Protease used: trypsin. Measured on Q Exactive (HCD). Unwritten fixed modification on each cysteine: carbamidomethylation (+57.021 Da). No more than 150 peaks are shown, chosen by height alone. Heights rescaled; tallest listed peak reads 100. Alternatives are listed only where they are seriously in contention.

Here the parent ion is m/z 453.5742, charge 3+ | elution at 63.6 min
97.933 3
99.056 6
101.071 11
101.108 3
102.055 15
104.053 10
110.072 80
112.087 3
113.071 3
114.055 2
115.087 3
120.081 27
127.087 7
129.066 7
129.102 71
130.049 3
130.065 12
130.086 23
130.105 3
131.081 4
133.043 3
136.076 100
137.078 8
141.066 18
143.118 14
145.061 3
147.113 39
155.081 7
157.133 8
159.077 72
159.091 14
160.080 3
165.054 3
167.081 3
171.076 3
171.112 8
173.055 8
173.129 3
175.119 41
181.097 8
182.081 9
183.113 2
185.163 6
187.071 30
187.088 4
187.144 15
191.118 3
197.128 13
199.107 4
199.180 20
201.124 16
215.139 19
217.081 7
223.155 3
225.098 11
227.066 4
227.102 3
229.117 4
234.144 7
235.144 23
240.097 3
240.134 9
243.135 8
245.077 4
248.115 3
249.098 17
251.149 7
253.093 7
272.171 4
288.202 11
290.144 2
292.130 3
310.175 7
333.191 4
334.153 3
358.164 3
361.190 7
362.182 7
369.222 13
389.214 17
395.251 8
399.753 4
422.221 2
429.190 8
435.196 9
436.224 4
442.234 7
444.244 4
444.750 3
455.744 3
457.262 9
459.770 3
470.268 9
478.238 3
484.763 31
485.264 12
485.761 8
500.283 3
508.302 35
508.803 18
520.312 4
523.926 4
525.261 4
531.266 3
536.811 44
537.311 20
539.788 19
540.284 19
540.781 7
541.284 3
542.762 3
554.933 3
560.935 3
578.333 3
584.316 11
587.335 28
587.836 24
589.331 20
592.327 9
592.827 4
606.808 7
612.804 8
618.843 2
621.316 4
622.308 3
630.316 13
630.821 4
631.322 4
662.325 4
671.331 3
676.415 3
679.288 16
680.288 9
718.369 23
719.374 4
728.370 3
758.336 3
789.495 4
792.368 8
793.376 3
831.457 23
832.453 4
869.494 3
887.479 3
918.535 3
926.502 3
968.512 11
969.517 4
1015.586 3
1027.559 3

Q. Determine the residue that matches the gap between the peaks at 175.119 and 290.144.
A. Spacing 115.025 -> aspartate (D), residue mass 115.027.

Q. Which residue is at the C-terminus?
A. It is arginine (R).

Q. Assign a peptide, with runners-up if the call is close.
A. VYQHLESLVDR 0.99

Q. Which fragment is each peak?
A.
imm Q: 101.071
imm E: 102.055
imm H: 110.072
imm R-NH3: 112.087
imm Y: 136.076
imm Y iso1: 137.078
y1: 175.119
a2: 235.144
y4-NH3 2+: 243.135
y2: 290.144
y3: 389.214
internal YQH: 429.190
y8 2+: 484.763
y8 2+ iso1: 485.264
y8 2+ iso2: 485.761
y9-H2O 2+: 539.788
y9-NH3 2+: 540.284
y9-NH3 2+ iso1: 540.781
y9-NH3 2+ iso2: 541.284
y5: 589.331
y10-H2O 2+: 621.316
y10 2+: 630.316
y10 2+ iso1: 630.821
y10 2+ iso2: 631.322
y6: 718.369
y6 iso1: 719.374
y7: 831.457
y7 iso1: 832.453
y8: 968.512
y8 iso1: 969.517
Looks chimeric with: DATGPELRPLYK, charge 3, m/z 453.91; its peaks: y1 147.113, b2 187.071, y2 310.175, y4 520.312, y5 676.415, y6 789.495, y7 918.535, y8 1015.586